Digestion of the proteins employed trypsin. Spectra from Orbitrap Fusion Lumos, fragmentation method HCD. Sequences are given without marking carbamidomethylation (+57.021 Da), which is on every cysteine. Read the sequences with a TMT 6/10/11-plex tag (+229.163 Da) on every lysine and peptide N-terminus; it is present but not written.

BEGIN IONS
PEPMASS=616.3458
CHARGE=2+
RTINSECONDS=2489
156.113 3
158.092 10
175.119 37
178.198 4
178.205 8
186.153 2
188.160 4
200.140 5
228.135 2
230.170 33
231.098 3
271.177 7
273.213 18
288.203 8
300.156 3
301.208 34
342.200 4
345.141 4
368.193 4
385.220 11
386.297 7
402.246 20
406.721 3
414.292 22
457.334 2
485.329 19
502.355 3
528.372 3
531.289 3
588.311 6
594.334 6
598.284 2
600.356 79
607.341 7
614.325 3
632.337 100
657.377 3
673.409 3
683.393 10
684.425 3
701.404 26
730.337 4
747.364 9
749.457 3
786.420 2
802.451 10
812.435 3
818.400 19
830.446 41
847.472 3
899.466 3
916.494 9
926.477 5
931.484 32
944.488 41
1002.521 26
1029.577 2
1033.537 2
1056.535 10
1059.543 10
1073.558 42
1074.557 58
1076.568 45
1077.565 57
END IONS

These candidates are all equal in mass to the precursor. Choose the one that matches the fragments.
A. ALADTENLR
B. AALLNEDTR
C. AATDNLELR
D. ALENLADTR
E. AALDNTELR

A = ALADTENLR. A count of matched b and y ions gives 15 for A, 5 for B, 6 for C, 6 for D and 9 for E.

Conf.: firm
Ion assignments:
y1-NH3+: 158.092
y1+: 175.119
internal NL-CO: 200.140
internal NL: 228.135
cleaved tag: 230.170
internal TE: 231.098
y2-NH3+: 271.177
a1+: 273.213
y2+: 288.203
internal LAD: 300.156
b1+: 301.208
internal TEN: 345.141
y3-NH3+: 385.220
a2+: 386.297
y3+: 402.246
b2+: 414.292
a3+: 457.334
b3+: 485.329
y4+: 531.289
b4+: 600.356
parent-H2O++: 607.341
y5-H2O+: 614.325
y5+: 632.337
a5+: 673.409
b5-H2O+: 683.393
b5+: 701.404
y6-NH3+: 730.337
y6+: 747.364
a6+: 802.451
b6-H2O+: 812.435
y7+: 818.400
b6+: 830.446
a7+: 916.494
b7-H2O+: 926.477
y8+: 931.484
b7+: 944.488